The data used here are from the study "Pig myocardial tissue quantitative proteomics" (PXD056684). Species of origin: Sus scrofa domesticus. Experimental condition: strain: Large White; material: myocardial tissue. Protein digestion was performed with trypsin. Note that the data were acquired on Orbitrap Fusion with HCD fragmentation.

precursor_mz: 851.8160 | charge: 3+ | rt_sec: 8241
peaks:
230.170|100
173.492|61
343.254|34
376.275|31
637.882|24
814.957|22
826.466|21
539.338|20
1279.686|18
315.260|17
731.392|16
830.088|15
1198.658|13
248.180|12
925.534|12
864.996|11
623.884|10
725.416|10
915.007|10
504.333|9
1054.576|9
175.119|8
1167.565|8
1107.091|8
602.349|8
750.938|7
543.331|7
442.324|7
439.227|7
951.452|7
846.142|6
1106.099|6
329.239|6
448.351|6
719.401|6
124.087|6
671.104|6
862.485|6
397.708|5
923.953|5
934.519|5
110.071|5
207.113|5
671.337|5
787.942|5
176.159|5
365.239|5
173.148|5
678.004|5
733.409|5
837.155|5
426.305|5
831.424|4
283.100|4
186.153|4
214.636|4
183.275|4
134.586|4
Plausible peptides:
1) (tmt)-LVC(cam)EVSK(tmt)PGAEVTWYK(tmt) - very strong
Chemical formula: C109[13C]12H192N23[15N]3O31S; Monoisotopic mass: 2552.4281 Da; Precursor mass error: -0.8 ppm; Matched intensity: 55%
Ion assignments: whole tag at 230.170, a(1) at 315.260, b(1) at 343.254, y(1) at 376.275, b(2) at 442.324, y(2) at 539.338, b(3) at 602.349, b(7)^2 at 637.882, y(3) at 725.416, b(4) at 731.392, b(11)^2 at 814.957, y(4) at 826.466, precursor-NH3^3 at 846.142, y(11)^2 at 862.485, b(13)^2 at 915.007, y(5) at 925.534, y(6) at 1054.576, y(15)^2 at 1106.099, y(9) at 1279.686